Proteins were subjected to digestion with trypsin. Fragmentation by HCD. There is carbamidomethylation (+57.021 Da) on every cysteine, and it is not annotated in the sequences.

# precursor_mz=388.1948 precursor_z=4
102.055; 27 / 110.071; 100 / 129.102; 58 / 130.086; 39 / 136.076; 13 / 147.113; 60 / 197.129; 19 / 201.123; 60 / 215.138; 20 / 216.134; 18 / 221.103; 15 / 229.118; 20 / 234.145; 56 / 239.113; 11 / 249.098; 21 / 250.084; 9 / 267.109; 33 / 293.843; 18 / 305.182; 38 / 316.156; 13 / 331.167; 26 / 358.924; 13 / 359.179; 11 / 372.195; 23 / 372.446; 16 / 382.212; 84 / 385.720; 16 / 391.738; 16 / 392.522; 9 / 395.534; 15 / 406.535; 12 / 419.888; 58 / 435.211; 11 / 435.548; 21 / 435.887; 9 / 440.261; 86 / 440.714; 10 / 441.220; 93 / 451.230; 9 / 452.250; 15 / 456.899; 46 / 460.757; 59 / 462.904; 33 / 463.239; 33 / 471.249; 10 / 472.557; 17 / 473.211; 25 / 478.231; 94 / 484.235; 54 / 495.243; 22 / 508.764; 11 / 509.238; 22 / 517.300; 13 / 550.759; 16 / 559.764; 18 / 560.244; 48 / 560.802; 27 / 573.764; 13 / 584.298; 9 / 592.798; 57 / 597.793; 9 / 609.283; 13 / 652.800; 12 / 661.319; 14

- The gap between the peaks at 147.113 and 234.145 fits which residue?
  Difference 87.032, in line with serine (S) (residue mass 87.032).

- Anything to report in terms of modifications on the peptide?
  Yes, the peptide is modified: oxidation on M7.

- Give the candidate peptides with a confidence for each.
  VEHYRIM(ox)YHASK (confidence 99%)

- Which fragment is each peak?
  102.055 imm(E)
110.071 imm(H)
129.102 y1-H2O+
130.086 y1-NH3+
136.076 imm(Y)
147.113 y1+
201.123 a2+
216.134 y2-H2O+
229.118 b2+
234.145 y2+
305.182 y3+
331.167 y10++++
372.195 prec-CH4SO++++
372.446 prec-CH4SO++++ isotope
395.534 y9+++
441.220 y10+++
484.235 y11+++
560.802 y9-CH4SO++
592.798 y9++